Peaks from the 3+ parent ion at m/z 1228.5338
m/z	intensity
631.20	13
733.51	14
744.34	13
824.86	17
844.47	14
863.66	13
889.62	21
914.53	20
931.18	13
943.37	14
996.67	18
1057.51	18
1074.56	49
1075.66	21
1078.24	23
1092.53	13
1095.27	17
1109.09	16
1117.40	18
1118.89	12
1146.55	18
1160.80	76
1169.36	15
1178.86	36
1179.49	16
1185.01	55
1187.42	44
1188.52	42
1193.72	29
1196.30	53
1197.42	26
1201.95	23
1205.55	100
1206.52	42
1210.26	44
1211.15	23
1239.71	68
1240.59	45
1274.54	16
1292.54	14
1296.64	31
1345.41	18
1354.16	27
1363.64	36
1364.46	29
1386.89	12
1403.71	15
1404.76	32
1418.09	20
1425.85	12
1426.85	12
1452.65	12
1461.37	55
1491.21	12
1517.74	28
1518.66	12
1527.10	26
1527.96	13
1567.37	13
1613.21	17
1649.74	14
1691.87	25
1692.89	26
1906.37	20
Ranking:
  EAEETAMSQDISASQIDVEMN(deam)SQNPDESQKEEL: 40%
  EAEETAMSQDISASQIDVEMNSQ(deam)NPDESQKEEL: 25%
  EAEETAMSQDISASQ(deam)IDVEMNSQNPDESQKEEL: 15%
  EAEETAMSQDISASQIDVEMNSQNPDESQKEEL selected as M+1: 10%
Observed mass: 3682.580 Da
What each peak is (first sequence):
631.20	13	b6
733.51	14	y6
744.34	13	b7-18
824.86	17	unassigned
844.47	14	y7-18
863.66	13	unassigned
889.62	21	unassigned
914.53	20	unassigned
931.18	13	unassigned
943.37	14	unassigned
996.67	18	unassigned
1057.51	18	y9-17
1074.56	49	y9
1075.66	21	y9 13C
1078.24	23	unassigned
1092.53	13	b10
1095.27	17	unassigned
1109.09	16	unassigned
1117.40	18	y19^2+
1118.89	12	unassigned
1146.55	18	unassigned
1160.80	76	y20^2+
1169.36	15	unassigned
1178.86	36	unassigned
1179.49	16	unassigned
1185.01	55	unassigned
1187.42	44	unassigned
1188.52	42	unassigned
1193.72	29	unassigned
1196.30	53	y21^2+
1197.42	26	unassigned
1201.95	23	unassigned
1205.55	100	b11
1206.52	42	b11 13C
1210.26	44	unassigned
1211.15	23	unassigned
1239.71	68	b23-18^2+
1240.59	45	unassigned
1274.54	16	b12-18
1292.54	14	b12
1296.64	31	y23^2+
1345.41	18	unassigned
1354.16	27	y24^2+ or b25^2+
1363.64	36	b13
1364.46	29	b13 13C
1386.89	12	unassigned
1403.71	15	y12
1404.76	32	unassigned
1418.09	20	y25^2+
1425.85	12	unassigned
1426.85	12	unassigned
1452.65	12	y26-18^2+
1461.37	55	unassigned
1491.21	12	unassigned
1517.74	28	unassigned
1518.66	12	y13
1527.10	26	y27^2+
1527.96	13	unassigned
1567.37	13	unassigned
1613.21	17	y29^2+
1649.74	14	y14
1691.87	25	b16
1692.89	26	b16 13C
1906.37	20	unassigned

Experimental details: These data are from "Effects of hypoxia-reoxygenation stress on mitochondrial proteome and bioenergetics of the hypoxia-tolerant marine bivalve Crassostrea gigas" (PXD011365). The sample derives from Magallana gigas. Conditions of this sample: material: gill mitochondria; extract: phosphoprotein-enriched mitochondrial proteins. The enzyme used for digestion was trypsin. The fragment scans are low resolution (about ±0.5 m/z).